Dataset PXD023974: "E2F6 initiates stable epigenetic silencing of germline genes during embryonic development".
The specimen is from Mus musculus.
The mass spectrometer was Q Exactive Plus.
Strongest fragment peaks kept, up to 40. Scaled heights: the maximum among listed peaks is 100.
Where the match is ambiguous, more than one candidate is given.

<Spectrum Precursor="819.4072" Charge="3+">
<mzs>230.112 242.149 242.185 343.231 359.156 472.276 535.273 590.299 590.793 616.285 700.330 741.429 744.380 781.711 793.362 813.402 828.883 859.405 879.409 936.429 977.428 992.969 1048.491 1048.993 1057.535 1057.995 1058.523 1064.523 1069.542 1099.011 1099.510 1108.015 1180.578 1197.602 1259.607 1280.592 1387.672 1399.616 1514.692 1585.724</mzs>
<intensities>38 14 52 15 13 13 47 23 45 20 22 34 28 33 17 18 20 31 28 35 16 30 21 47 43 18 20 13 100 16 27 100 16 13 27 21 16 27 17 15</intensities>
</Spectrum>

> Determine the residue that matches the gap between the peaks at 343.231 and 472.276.
Difference 129.045, in line with glutamate (E) (residue mass 129.043).

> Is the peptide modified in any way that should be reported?
Yes, it is modified: carbamidomethylation on C19.

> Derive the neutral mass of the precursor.
The value is 2455.200 Da, the product of (m/z − 1.00728) and 3.

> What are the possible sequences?
IKTELNTAADSDQPLDKTC(cam)HAK
Probability: 99%
Competing matches: none

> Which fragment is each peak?
616.285 is y5, 744.380 is y6, 859.405 is y7, 1069.542 is y9, 535.273 is y9++, 1197.602 is y10, 700.330 is y12++, 1514.692 is y13, 1585.724 is y14, 793.362 is y14++, 828.883 is y15++, 879.409 is y16++, 936.429 is y17++, 992.969 is y18++, 1108.015 is y20++, 781.711 is y21+++, 242.185 is b2, 343.231 is b3, 472.276 is b4, 1259.607 is b12, 1387.672 is b13, 1180.578 is y10-NH3, 590.299 is y10-H2O++, 590.793 is y10-NH3++, 1048.491 is y19-H2O++, 1099.011 is y20-H2O++, 1099.510 is y20-NH3++, 813.402 is precursor-H2O+++, 359.156 is TAAD internal, 1048.993 is y19-H2O++ isotope